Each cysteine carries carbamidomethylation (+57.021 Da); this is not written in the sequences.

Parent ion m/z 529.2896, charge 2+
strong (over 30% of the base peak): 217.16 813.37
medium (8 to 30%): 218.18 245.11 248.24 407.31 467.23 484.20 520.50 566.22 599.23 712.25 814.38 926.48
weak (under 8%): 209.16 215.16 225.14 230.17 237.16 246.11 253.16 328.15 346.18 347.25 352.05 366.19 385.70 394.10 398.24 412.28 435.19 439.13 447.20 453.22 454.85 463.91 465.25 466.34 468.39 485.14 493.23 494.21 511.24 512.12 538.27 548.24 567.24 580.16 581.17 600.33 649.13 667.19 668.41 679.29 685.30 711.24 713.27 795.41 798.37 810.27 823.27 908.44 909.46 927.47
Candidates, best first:
* MLTIDHVTK | 99%
Calculated mass: 1056.5638 Da
Precursor mass error: +0.8 ppm
Share of listed intensity explained: 68%
Cleavages seen: 7 of 8
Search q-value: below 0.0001
Source protein: Uncharacterized ABC transporter ATP-binding protein YhaQ (yhaQ, C0SPB4)
Taxon: Bacillus subtilis
Neutral mass: 1056.565 Da
Explained peaks:
a2 217.16
y7 813.37
b2 245.11
y7 isotope 814.38
y5 599.23
y4 484.20
y6 712.25
y4-17 467.23
y8 926.48
y2 248.24
y7^2 407.31
p-18^2 520.50
b3 346.18
y7-18 795.41
y8 isotope 927.47
b3-18 328.15
y5 isotope 600.33
y4 isotope 485.14
y6 isotope 713.27
y8-18 908.44
y4-17 isotope 468.39
y5-18 581.17
b6 711.24
b7 810.27

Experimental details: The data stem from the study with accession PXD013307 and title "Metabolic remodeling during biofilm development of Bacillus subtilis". Source species: Bacillus subtilis subsp. subtilis NCIB 3610 = ATCC 6051 = DSM 10. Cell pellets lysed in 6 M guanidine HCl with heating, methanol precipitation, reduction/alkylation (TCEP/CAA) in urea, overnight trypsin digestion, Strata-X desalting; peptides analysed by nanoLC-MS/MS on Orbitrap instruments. Sample details: strain: NCIB 3610; material: pellicle biofilm cells; time: 32 h. The protease used was trypsin. Peptide fragmentation: HCD. Expect fragment mass errors of up to 0.5 m/z.